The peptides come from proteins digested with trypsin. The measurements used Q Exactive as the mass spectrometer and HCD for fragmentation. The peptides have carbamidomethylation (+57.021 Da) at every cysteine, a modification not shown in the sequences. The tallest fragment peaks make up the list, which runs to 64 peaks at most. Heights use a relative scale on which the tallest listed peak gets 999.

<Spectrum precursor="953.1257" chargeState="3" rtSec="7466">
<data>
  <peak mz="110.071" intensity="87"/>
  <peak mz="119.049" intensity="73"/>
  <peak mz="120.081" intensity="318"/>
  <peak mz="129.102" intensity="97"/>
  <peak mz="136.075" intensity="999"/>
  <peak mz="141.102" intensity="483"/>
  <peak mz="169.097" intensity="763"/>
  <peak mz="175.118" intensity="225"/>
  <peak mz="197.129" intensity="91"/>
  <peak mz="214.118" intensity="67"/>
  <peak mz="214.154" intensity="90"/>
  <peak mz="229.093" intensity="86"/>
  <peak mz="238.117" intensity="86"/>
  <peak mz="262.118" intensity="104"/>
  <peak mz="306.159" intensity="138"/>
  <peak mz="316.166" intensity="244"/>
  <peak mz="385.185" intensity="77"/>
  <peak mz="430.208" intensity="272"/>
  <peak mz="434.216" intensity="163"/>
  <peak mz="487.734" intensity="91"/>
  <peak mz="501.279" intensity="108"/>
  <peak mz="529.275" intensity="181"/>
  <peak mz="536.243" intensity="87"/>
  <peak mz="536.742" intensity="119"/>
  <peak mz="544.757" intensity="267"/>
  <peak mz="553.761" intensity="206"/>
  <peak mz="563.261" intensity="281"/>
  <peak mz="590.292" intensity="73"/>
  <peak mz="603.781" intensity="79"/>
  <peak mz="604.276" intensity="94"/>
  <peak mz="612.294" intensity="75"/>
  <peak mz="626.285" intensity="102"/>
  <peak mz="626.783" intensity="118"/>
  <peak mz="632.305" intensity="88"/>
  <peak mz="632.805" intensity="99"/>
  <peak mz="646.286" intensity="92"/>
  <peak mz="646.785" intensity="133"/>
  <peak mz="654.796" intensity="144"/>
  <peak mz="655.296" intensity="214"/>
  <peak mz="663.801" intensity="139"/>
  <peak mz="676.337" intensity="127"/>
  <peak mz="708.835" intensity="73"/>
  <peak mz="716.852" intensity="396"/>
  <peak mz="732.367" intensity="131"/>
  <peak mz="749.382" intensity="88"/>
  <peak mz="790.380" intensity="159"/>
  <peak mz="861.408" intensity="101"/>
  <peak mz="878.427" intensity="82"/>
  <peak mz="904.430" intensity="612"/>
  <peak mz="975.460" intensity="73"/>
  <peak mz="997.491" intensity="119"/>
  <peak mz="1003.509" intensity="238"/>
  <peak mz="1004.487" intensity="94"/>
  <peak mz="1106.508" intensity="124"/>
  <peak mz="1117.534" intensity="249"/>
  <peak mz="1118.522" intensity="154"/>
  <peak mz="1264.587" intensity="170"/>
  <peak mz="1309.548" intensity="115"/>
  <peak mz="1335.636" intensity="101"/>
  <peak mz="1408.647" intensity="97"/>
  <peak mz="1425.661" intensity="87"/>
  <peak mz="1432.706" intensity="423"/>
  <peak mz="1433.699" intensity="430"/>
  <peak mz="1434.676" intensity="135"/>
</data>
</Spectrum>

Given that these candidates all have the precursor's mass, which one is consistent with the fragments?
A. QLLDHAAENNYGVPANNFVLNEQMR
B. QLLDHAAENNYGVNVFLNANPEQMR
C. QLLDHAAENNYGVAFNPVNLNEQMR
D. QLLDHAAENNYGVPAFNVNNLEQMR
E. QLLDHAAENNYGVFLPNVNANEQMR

Selected: D, QLLDHAAENNYGVPAFNVNNLEQMR.

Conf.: 0.99
Interpreted peaks: [(175.12, "y1"), (306.16, "y2"), (434.22, "y3"), (563.26, "y4"), (676.34, "y5"), (790.38, "y6"), (904.43, "y7"), (1003.51, "y8"), (1117.53, "y9"), (1264.59, "y10"), (632.81, "y10^2+"), (1335.64, "y11"), (1432.71, "y12"), (716.85, "y12^2+"), (749.38, "b7"), (878.43, "b8"), (1106.51, "b10"), (553.76, "b10^2+"), (663.80, "b12^2+"), (1425.66, "b13"), (590.29, "b5-NH3"), (732.37, "b7-NH3"), (861.41, "b8-NH3"), (975.46, "b9-NH3"), (487.73, "b9-H2O^2+"), (544.76, "b10-H2O^2+"), (626.29, "b11-H2O^2+"), (626.78, "b11-NH3^2+"), (1309.55, "b12-NH3"), (654.80, "b12-H2O^2+"), (655.30, "b12-NH3^2+"), (1408.65, "b13-NH3"), (214.15, "a2"), (141.10, "PA-CO internal"), (169.10, "PA internal"), (197.13, "VP internal"), (214.12, "NV internal"), (229.09, "NN internal"), (262.12, "FN internal"), (316.17, "PAF internal"), (430.21, "PAFN internal"), (529.28, "PAFNV internal"), (110.07, "imm. H"), (120.08, "imm. F"), (136.08, "imm. Y"), (1433.70, "y12 isotope")]